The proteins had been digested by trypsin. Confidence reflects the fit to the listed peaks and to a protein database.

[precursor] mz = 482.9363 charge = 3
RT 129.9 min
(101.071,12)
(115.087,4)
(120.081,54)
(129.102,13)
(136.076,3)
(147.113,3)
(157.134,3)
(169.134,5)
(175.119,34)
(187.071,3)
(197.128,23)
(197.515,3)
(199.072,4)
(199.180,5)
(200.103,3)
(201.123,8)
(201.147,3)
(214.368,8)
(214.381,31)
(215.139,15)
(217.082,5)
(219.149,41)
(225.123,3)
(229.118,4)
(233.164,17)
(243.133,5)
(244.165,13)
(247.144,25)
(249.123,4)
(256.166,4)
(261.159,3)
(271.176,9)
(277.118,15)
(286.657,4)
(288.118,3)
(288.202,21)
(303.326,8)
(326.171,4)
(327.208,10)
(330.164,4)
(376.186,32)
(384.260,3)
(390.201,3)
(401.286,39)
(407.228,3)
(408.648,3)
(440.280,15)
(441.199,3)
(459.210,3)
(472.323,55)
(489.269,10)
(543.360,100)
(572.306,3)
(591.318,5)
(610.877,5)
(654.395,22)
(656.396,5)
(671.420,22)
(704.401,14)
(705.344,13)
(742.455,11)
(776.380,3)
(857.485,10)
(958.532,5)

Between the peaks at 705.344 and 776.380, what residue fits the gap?
Here the gap is 71.036, a match for alanine (A) with its residue mass of 71.037.

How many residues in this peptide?
13 residues.

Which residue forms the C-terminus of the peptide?
Arginine [R].

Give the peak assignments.
101.07: imm Q, 120.08: imm F, 175.12: y1, 187.07: int(DA), 197.13: int(LT-H2O), 199.07: int(TD-H2O), 200.10: int(AQ), 201.15: y3²⁺, 215.14: int(LT), 217.08: int(TD), 219.15: a2, 225.12: int(EL-H2O), 243.13: int(EL), 247.14: b2, 249.12: int(FE-CO), 256.17: int(AAL), 271.18: y2-NH3, 277.12: int(FE), 288.12: int(TDA), 288.20: y2, 330.16: int(LTD), 376.19: b3, 384.26: y3-NH3, 390.20: int(FEL), 401.29: y3, 459.21: int(ELTD), 472.32: y4, 489.27: b4, 543.36: y5, 572.31: b5-H2O, 654.40: y6-NH3, 671.42: y6, 705.34: b6, 742.46: y7, 776.38: b7, 857.49: y8, 958.53: y9

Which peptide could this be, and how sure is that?
VFELTDAQAALIR
Chance of being right: 99%

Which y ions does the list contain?
y1, y2, y3, y4, y5, y6, y7, y8 and y9.